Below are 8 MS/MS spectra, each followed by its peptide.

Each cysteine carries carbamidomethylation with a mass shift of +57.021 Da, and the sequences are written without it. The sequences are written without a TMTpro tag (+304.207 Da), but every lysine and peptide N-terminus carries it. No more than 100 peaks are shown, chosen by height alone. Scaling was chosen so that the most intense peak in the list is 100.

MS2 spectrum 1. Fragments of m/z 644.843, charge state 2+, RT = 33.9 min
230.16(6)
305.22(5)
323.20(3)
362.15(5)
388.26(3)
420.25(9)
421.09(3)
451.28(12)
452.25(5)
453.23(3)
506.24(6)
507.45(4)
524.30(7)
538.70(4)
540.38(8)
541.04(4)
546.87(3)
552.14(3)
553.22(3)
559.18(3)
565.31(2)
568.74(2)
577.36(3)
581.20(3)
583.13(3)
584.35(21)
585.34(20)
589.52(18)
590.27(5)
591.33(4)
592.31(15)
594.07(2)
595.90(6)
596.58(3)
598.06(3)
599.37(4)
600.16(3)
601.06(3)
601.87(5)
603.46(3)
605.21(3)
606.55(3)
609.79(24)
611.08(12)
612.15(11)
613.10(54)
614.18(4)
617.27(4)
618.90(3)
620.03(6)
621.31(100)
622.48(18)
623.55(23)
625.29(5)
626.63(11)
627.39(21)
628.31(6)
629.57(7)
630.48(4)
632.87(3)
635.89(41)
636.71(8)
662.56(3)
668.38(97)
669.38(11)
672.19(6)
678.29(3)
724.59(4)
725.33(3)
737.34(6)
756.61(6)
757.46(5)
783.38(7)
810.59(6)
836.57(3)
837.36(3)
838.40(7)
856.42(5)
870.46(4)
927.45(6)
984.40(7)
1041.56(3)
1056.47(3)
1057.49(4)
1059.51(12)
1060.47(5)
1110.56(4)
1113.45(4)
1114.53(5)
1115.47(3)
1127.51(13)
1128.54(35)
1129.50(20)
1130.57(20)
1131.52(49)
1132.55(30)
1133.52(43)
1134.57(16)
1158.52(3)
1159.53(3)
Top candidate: GGSDGCK [99%]
Peak assignments: 451.28 -> y1 +K | 611.08 -> y2 +C | 668.38 -> y3 +G | 783.38 -> y4 +D | 870.46 -> y5 +S | 927.45 -> y6 +G | 362.15 -> b1 +G | 506.24 -> b3 +GS | 621.31 -> b4 +D | 678.29 -> b5 +G | 838.40 -> b6 +C | 635.89 -> parent-H2O^2+ | 622.48 -> b4 13C | 669.38 -> y3 13C

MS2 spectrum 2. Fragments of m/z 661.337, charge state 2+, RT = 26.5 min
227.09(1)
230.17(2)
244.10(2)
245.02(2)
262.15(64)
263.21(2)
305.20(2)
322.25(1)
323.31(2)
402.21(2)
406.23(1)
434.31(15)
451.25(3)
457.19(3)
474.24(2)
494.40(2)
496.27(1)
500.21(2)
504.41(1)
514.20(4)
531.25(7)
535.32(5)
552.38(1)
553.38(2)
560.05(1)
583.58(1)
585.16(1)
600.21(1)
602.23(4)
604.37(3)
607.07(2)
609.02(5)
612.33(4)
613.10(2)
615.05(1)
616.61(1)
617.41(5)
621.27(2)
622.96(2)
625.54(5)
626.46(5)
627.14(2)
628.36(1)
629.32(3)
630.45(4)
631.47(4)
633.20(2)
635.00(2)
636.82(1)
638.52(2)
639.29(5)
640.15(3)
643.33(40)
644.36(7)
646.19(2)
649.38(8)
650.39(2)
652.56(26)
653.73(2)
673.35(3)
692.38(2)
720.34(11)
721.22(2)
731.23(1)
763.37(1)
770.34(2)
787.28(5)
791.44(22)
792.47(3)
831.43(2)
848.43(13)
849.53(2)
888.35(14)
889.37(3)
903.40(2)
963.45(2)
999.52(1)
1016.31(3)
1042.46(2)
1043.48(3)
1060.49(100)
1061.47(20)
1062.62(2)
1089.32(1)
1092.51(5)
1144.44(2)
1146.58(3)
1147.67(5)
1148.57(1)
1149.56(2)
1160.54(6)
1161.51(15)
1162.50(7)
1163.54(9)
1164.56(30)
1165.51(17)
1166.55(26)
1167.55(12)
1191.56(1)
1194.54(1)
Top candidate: ETNAAGPDSR [99%]
Peak assignments: 262.15 -> y2 +SR | 531.25 -> y5 +GPD | 602.23 -> y6 +A | 673.35 -> y7 +A | 787.28 -> y8 +N | 888.35 -> y9 +T | 434.31 -> b1 +E | 535.32 -> b2 +T | 649.38 -> b3 +N | 720.34 -> b4 +A | 791.44 -> b5 +A | 848.43 -> b6 +G | 1060.49 -> b8 +PD | 1147.67 -> b9 +S | 457.19 -> y4-NH3 | 514.20 -> y5-NH3 | 770.34 -> y8-NH3 | 631.47 -> b3-H2O | 1043.48 -> b8-NH3 | 652.56 -> parent-H2O^2+ | 650.39 -> b3 13C | 721.22 -> b4 13C | 792.47 -> b5 13C | 849.53 -> b6 13C | 889.37 -> y9 13C | 1061.47 -> b8 13C | 1148.57 -> b9 13C

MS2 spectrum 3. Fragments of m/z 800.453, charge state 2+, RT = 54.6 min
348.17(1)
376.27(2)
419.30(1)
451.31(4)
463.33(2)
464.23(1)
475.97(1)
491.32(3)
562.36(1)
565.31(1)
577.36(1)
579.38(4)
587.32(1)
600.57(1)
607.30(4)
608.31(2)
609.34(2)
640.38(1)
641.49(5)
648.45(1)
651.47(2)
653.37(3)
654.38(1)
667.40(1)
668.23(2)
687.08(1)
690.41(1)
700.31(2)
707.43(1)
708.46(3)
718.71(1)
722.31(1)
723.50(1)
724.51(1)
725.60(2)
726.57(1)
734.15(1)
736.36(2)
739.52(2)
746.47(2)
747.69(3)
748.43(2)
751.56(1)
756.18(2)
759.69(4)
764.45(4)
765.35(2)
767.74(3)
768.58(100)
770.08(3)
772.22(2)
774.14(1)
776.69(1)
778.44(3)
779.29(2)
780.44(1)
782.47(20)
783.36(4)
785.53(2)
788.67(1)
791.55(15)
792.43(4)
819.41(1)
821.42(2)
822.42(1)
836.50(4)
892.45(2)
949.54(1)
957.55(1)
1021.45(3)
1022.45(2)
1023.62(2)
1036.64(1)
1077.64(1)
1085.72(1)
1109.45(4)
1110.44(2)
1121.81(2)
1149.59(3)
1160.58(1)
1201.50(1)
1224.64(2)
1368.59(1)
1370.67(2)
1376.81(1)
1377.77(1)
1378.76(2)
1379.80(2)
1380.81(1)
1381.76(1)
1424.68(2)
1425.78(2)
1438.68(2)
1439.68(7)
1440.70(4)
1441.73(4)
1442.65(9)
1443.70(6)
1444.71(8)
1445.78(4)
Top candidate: AM[Oxidation]QIQEQK [90%]
Peak assignments: 451.31 -> y1 +K | 579.38 -> y2 +Q | 708.46 -> y3 +E | 836.50 -> y4 +Q | 376.27 -> b1 +A | 764.45 -> b4 +M[Oxidation]QI | 892.45 -> b5 +Q | 1021.45 -> b6 +E | 1149.59 -> b7 +Q | 791.55 -> parent-H2O^2+ | 765.35 -> b4 13C | 1022.45 -> b6 13C

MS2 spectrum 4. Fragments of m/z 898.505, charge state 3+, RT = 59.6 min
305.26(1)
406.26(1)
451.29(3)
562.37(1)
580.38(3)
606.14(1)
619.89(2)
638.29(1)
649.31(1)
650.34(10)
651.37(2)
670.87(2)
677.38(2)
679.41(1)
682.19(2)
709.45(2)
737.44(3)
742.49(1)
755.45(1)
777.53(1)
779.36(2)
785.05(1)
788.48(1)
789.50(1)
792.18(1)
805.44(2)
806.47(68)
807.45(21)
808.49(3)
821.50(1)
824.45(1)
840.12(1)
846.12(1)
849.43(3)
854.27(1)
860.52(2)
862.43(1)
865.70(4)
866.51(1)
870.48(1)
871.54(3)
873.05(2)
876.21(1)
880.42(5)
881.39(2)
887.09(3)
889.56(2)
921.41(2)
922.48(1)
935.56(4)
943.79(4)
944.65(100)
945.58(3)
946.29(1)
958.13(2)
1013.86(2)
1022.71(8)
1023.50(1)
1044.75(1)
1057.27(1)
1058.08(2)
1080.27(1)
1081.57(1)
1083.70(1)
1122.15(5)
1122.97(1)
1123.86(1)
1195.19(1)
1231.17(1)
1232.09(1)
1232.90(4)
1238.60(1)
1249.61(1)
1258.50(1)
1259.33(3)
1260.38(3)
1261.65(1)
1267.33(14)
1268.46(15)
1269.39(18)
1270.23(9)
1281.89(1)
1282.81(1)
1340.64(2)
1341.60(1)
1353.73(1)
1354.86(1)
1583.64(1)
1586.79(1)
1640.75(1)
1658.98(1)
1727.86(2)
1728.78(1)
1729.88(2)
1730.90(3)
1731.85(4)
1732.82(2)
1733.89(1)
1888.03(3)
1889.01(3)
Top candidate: TEDEKEKDPEEK [99%]
Peak assignments: 451.29 -> y1 +K | 580.38 -> y2 +E | 806.47 -> y4 +PE | 1022.71 -> y9^2+ | 650.34 -> b3 +TED | 1340.64 -> b6 +EKE | 887.09 -> b7^2+ +K | 1888.03 -> b8 +D | 944.65 -> b8^2+ | 1122.15 -> b11^2+ +PEE | 935.56 -> b8-H2O^2+ | 651.37 -> b3 13C | 807.45 -> y4 13C | 1341.60 -> b6 13C | 1889.01 -> b8 13C

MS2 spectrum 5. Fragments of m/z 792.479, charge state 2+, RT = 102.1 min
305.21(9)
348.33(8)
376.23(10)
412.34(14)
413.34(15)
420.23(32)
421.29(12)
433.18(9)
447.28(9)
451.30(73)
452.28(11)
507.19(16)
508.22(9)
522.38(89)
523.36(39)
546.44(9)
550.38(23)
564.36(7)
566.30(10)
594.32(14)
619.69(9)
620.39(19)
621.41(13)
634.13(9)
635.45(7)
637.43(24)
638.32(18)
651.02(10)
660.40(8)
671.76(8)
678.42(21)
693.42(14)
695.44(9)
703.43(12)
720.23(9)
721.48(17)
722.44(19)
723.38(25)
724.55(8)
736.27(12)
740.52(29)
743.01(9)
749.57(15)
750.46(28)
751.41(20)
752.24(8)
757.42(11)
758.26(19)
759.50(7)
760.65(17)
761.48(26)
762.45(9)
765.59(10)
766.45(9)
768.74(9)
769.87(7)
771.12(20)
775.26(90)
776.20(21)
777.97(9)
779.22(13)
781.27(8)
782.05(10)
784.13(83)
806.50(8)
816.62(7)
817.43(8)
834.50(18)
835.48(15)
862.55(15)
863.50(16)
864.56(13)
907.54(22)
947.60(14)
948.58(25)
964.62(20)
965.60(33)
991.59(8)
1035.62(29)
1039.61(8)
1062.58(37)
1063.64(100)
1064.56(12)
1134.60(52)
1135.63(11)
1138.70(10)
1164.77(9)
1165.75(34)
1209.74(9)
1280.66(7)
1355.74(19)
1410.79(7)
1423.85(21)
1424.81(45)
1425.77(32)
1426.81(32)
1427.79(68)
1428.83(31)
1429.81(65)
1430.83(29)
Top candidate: DSITLLDAK [99%]
Peak assignments: 451.30 -> y1 +K | 522.38 -> y2 +A | 637.43 -> y3 +D | 750.46 -> y4 +L | 863.50 -> y5 +L | 964.62 -> y6 +T | 1164.77 -> y8 +SI | 420.23 -> b1 +D | 507.19 -> b2 +S | 620.39 -> b3 +I | 721.48 -> b4 +T | 834.50 -> b5 +L | 947.60 -> b6 +L | 1062.58 -> b7 +D | 703.43 -> b4-H2O | 816.62 -> b5-H2O | 693.42 -> a4 | 806.50 -> a5 | 421.29 -> b1 13C | 452.28 -> y1 13C | 523.36 -> y2 13C

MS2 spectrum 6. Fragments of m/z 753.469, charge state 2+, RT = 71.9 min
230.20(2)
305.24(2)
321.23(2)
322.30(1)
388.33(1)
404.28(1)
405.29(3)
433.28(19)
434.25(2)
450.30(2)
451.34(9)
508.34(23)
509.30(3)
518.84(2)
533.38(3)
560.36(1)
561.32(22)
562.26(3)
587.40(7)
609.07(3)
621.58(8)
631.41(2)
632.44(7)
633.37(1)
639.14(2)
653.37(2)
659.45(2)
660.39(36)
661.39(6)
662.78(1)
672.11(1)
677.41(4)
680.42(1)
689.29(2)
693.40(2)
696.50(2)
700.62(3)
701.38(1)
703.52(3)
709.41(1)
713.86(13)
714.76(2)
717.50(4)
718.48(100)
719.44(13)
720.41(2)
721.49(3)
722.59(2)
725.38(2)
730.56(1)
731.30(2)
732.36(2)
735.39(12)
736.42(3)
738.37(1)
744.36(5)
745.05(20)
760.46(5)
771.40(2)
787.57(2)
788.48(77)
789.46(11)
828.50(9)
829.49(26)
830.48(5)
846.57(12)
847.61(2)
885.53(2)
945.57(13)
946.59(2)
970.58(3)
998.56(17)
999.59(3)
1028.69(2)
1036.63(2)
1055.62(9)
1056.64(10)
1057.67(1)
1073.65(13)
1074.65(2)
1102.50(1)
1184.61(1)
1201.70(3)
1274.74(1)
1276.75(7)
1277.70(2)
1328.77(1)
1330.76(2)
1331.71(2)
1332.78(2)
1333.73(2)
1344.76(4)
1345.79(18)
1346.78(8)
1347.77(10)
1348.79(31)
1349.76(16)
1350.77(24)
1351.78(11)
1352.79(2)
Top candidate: QQVQPLGK [99%]
Peak assignments: 451.34 -> y1 +K | 508.34 -> y2 +G | 718.48 -> y4 +PL | 846.57 -> y5 +Q | 945.57 -> y6 +V | 1073.65 -> y7 +Q | 433.28 -> b1 +Q | 561.32 -> b2 +Q | 660.39 -> b3 +V | 788.48 -> b4 +Q | 998.56 -> b6 +PL | 1055.62 -> b7 +G | 828.50 -> y5-H2O | 829.49 -> y5-NH3 | 1056.64 -> y7-NH3 | 771.40 -> b4-NH3 | 405.29 -> a1 | 533.38 -> a2 | 632.44 -> a3 | 760.46 -> a4 | 970.58 -> a6 | 509.30 -> y2 13C | 562.26 -> b2 13C | 661.39 -> b3 13C | 719.44 -> y4 13C | 789.46 -> b4 13C | 830.48 -> y5-NH3 13C | 847.61 -> y5 13C | 946.59 -> y6 13C | 999.59 -> b6 13C | 1057.67 -> y7-NH3 13C | 1074.65 -> y7 13C

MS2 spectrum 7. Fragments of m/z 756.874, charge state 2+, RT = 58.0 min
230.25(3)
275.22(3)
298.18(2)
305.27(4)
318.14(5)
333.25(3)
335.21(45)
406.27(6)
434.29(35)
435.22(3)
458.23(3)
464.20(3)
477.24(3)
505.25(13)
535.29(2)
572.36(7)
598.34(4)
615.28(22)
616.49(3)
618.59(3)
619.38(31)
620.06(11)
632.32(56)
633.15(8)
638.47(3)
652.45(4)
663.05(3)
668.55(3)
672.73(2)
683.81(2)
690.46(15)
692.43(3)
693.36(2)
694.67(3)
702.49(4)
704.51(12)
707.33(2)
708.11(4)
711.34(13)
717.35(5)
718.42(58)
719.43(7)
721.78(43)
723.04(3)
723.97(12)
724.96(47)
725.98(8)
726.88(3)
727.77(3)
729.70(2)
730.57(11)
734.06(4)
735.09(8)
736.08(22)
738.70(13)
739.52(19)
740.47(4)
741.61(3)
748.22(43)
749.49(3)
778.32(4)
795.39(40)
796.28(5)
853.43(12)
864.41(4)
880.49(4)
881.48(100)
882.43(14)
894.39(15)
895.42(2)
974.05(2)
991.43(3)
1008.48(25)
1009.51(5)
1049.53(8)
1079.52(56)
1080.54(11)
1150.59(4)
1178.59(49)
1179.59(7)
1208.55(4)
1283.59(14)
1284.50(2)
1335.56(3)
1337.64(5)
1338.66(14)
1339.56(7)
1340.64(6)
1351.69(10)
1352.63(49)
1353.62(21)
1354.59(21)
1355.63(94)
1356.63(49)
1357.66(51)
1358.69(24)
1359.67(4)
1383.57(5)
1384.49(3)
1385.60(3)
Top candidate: EANVYPAECR [99%]
Peak assignments: 335.21 -> y2 +CR | 464.20 -> y3 +E | 535.29 -> y4 +A | 632.32 -> y5 +P | 795.39 -> y6 +Y | 894.39 -> y7 +V | 1008.48 -> y8 +N | 1079.52 -> y9 +A | 434.29 -> b1 +E | 505.25 -> b2 +A | 619.38 -> b3 +N | 718.42 -> b4 +V | 881.48 -> b5 +Y | 1049.53 -> b7 +PA | 1178.59 -> b8 +E | 1338.66 -> b9 +C | 318.14 -> y2-NH3 | 615.28 -> y5-NH3 | 778.32 -> y6-NH3 | 991.43 -> y8-NH3 | 864.41 -> b5-NH3 | 406.27 -> a1 | 477.24 -> a2 | 690.46 -> a4 | 1150.59 -> a8 | 748.22 -> parent-H2O^2+ | 435.22 -> b1 13C | 633.15 -> y5 13C | 719.43 -> b4 13C | 796.28 -> y6 13C | 882.43 -> b5 13C | 895.42 -> y7 13C | 1009.51 -> y8 13C | 1080.54 -> y9 13C | 1179.59 -> b8 13C | 1339.56 -> b9 13C

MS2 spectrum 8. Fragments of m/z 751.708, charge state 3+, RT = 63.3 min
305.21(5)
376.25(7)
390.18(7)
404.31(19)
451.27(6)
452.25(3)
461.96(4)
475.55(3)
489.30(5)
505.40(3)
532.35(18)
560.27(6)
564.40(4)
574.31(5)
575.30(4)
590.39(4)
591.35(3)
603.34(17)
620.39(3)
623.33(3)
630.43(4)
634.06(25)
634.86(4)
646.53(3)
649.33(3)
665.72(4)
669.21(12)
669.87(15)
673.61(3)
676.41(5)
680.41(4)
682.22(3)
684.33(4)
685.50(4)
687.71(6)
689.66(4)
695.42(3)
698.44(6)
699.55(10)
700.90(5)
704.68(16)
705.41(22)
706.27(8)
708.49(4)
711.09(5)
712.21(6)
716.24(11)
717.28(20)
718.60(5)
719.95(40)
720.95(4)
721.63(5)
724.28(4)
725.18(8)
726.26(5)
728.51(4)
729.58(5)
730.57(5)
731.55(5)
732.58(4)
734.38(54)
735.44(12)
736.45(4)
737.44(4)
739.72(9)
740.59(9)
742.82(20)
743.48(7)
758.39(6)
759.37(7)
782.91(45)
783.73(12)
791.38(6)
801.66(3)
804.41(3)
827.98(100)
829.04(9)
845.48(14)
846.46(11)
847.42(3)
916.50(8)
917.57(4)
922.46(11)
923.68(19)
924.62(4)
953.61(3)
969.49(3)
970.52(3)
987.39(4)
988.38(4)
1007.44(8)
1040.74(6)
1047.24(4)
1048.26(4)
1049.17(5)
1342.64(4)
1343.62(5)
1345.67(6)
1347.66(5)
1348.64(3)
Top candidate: EQSAAMSQEAASPATVQSR [98%]
Peak assignments: 390.18 -> y3 +QSR | 489.30 -> y4 +V | 590.39 -> y5 +T | 845.48 -> y8 +SPA | 916.50 -> y9 +A | 649.33 -> b3 +EQS | 791.38 -> b5 +AA | 922.46 -> b6 +M | 634.06 -> b9^2+ +SQE | 669.21 -> b10^2+ +A | 704.68 -> b11^2+ +A | 923.68 -> b16-H2O^2+ | 917.57 -> y9 13C

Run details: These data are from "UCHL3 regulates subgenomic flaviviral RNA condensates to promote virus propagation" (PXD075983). The sample was obtained from Homo sapiens. Sample conditions: strain: HEK293; material: streptavidin pulldown of cell lysate; extract: biotinylated proteins (BASU proximity labelling, streptavidin enrichment); mixed conditions: ZIKV sfRNA-BoxB or control RNA motif, Zika virus or mock infection. The sample was digested using trypsin. The measurements used Q Exactive HF as the mass spectrometer and CID for fragmentation. Low-resolution MS/MS; allow 0.5 m/z on fragment masses.